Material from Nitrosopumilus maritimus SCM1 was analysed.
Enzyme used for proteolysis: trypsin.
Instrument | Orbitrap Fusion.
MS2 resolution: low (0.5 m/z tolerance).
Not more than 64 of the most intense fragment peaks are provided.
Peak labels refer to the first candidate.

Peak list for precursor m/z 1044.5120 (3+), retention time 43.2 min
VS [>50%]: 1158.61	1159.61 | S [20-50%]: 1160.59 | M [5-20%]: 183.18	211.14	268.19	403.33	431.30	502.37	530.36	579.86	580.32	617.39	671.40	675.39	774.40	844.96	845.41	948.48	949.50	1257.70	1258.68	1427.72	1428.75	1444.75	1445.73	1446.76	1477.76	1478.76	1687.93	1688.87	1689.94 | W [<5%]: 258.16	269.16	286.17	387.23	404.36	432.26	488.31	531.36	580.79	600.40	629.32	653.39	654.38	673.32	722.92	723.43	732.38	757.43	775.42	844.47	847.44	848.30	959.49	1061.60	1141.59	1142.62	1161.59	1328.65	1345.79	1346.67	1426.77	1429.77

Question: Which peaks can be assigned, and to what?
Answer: 258.16 [a2] | 268.19 [b2-H2O] | 387.23 [b3] | 488.31 [y5] | 579.86 [y11^2+] | 600.40 [b5] | 617.39 [y6] | 629.32 [y12^2+] | 653.39 [b6-H2O] | 671.40 [b6] | 732.38 [y7] | 844.47 [y16^2+] | 847.44 [y8] | 848.30 [y8 M+1] | 948.48 [y9] | 949.50 [y9 M+1] | 1061.60 [y10] | 1141.59 [y11-NH3] | 1158.61 [y11] | 1159.61 [y11 M+1] | 1257.70 [y12] | 1258.68 [y12 M+1] | 1328.65 [b12-NH3] | 1345.79 [b12] | 1346.67 [b12 M+1] | 1426.77 [b13-H2O] | 1427.72 [b13-NH3] | 1428.75 [b13-NH3 M+1] | 1444.75 [b13] | 1445.73 [b13 M+1] | 1477.76 [y14] | 1478.76 [y14 M+1] | 1687.93 [y16] | 1688.87 [y16 M+1]

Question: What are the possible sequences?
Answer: WVTVNAPDSFNNVPIGYVPITDDENAAGR [99%]

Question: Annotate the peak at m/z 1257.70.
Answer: The annotation at m/z 1257.70 is y12, which stands for the last 12 residues (VPITDDENAAGR), charge 1+.

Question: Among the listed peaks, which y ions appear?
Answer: y5, y6, y7, y8, y9, y10, y11, y12, y14 and y16.

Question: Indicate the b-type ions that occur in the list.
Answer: b3, b5, b6, b12 and b13.

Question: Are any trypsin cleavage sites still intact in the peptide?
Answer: Missed cleavages: none.